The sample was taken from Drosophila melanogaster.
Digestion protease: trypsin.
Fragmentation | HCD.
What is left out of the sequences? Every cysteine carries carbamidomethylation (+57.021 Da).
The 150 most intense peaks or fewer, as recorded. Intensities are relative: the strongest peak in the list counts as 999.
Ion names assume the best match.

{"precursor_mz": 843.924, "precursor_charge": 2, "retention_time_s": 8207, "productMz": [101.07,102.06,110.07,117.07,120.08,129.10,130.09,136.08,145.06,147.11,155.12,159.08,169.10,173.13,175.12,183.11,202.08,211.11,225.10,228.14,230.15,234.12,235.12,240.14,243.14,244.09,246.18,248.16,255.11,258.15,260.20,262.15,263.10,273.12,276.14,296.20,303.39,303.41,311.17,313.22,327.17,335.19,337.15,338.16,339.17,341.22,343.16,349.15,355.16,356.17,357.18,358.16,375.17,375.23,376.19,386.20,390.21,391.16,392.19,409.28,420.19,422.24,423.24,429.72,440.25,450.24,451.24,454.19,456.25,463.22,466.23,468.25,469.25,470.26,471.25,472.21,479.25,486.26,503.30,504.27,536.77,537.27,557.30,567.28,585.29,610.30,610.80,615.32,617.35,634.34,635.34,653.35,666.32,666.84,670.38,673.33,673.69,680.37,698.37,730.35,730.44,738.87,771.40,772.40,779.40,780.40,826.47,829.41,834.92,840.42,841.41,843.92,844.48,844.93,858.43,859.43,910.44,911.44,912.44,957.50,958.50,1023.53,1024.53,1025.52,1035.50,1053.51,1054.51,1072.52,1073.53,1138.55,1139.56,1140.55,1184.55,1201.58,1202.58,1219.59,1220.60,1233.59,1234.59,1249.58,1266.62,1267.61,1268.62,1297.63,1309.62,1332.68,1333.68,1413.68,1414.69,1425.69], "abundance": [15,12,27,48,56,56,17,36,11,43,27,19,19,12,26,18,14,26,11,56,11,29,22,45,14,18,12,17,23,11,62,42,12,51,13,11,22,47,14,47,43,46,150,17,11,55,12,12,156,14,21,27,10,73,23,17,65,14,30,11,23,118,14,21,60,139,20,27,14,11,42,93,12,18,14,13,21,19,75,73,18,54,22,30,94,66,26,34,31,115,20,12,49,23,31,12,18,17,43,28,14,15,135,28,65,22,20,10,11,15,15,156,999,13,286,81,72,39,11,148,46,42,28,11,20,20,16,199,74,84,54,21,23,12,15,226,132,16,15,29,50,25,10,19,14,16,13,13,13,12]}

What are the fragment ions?
ion	m/z
immonium Q	101.07
immonium H	110.07
internal GS-CO	117.07
immonium F	120.08
internal GS	145.06
y1	175.12
a2	183.11
b2	211.11
internal SH	225.10
a3	240.14
internal GSI	258.15
y2	262.15
internal FD	263.10
a4	327.17
b4-H2O	337.15
b4-H2O+i	338.16
b4	355.16
b4+i	356.17
internal IFD	376.19
y3	390.21
y7²⁺	429.72
a5	440.25
b5-H2O	450.24
b5-H2O+i	451.24
internal SIFD	463.22
b5	468.25
b5+i	469.25
y8²⁺	479.25
y4	503.30
y9²⁺	536.77
y10²⁺	610.30
y10²⁺+i	610.80
b6	615.32
y5	634.34
y5+i	635.34
y11²⁺	666.84
b7	730.35
y13²⁺	738.87
y6	771.40
y6+i	772.40
y14-H2O²⁺	779.40
b8	829.41
y7-H2O	840.42
y7-NH3	841.41
prec²⁺	843.92
y7	858.43
y7+i	859.43
y8	957.50
y8+i	958.50
a10	1025.52
b10-H2O	1035.50
b10	1053.51
b10+i	1054.51
y9	1072.52
y9+i	1073.53
b11	1184.55
y10-H2O	1201.58
y10-H2O+i	1202.58
y10	1219.59
y10+i	1220.60
b12	1297.63
y11	1332.68
y11+i	1333.68
b13	1425.69

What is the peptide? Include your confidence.
[-17.0265]-QVGSIFDVSHMLQSR
Match probability: 99%
Apparently also in the isolation window: ASNFQDLMLEAMSTK/2 at m/z 843.40, with y1 147.11, b2 159.08, y2 248.16, b3 273.12, y3 335.19, b4 420.19, y4 466.23, y5 537.27, y6 666.32, y8 910.44, y9 1023.53, y10 1138.55, y11 1266.62, y12 1413.68